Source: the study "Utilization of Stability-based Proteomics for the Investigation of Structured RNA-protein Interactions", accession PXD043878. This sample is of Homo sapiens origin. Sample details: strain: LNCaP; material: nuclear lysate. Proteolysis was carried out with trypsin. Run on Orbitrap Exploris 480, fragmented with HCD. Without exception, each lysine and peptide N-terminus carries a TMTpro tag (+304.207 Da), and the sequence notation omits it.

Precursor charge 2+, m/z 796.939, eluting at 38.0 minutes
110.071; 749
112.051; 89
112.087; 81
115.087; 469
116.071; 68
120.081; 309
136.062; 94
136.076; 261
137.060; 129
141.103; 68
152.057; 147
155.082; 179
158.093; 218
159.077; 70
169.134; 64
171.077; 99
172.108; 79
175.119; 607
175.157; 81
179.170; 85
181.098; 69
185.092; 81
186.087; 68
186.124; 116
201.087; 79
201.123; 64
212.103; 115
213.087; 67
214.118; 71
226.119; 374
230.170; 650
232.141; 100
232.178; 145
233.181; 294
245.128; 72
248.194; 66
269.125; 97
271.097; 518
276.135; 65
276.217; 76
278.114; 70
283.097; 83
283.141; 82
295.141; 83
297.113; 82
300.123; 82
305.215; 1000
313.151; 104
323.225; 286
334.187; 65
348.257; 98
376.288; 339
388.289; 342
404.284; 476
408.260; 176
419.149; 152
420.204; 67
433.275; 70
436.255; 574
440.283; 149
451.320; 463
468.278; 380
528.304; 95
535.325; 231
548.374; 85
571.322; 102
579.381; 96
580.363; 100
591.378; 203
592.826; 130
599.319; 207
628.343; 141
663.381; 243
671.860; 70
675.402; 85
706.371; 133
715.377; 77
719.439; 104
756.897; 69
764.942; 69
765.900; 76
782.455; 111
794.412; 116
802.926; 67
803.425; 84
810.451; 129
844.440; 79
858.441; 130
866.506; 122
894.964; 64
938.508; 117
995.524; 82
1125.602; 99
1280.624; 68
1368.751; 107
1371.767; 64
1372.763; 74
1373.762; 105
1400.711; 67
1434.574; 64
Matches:
1) VMQFQGM[Oxidation]K, probability 90%
Mods: oxidation on M7; Elemental formula: C58[13C]14H119N13[15N]4O18S2; Monoisotopic mass: 1591.8712 Da; Explained intensity: 25%; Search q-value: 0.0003; Protein's organism: Homo sapiens; Measured neutral mass: 1591.863 Da
Fragment annotation: immonium F = 120.081 | intact tag = 305.215 | a1 = 376.288 | b1 = 404.284 | y1 = 451.320 | b2 = 535.325 | y3-64 = 591.378 | b3 = 663.381 | y4-64 = 719.439 | p-64(2+) = 764.942 | a4 = 782.455 | b4 = 810.451 | y5-64 = 866.506 | b5 = 938.508 | b6 = 995.524 | y7-64 = 1125.602